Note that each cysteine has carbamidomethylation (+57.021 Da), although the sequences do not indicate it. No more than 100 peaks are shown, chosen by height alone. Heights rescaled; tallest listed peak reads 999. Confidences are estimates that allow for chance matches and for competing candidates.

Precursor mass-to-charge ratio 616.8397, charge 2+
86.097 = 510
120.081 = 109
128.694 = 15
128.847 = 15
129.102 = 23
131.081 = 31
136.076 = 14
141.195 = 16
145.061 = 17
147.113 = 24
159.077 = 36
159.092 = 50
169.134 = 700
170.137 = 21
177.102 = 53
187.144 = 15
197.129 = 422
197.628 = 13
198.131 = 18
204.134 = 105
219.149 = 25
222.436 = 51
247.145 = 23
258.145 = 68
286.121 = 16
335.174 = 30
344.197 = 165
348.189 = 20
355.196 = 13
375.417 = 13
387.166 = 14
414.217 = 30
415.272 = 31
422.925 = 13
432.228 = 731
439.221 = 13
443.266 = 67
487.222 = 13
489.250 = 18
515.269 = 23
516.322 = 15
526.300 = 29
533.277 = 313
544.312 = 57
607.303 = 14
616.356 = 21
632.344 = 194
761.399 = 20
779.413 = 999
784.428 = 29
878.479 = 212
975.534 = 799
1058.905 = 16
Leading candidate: SGIPVFVTPMGK
Estimated confidence: confident
Modified residues: none
Calculated monoisotopic mass: 1231.6635 Da
Intensity explained: 91%
From protein: Pyruvate decarboxylase (BJF96_g10023, A0A2J8D0J1)
Residues whose order the peaks leave open: S1-G2
Peak labels: 86.10 [imm. L/I]; 120.08 [imm. F]; 129.10 [y1-H2O]; 145.06 [b2]; 147.11 [y1]; 169.13 [internal PV-CO]; 170.14 [internal PV-CO M+1]; 197.13 [internal PV]; 198.13 [internal PV M+1]; 204.13 [y2]; 219.15 [internal VF-CO]; 247.15 [internal VF]; 258.15 [b3]; 286.12 [internal PMG]; 335.17 [y3]; 344.20 [internal PVF]; 355.20 [b4]; 414.22 [y4-H2O]; 432.23 [y4]; 443.27 [internal PVFV]; 515.27 [y5-H2O]; 533.28 [y5]; 544.31 [internal PVFVT]; 632.34 [y6]; 761.40 [y7-H2O]; 779.41 [y7]; 878.48 [y8]; 975.53 [y9]

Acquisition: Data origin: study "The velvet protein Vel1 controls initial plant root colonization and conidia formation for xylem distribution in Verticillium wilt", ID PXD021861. The material is from Verticillium dahliae JR2. The protease used was trypsin. Tandem mass spectra were obtained on Q Exactive HF. The software merged each recognised isotope cluster into one peak at charge 1.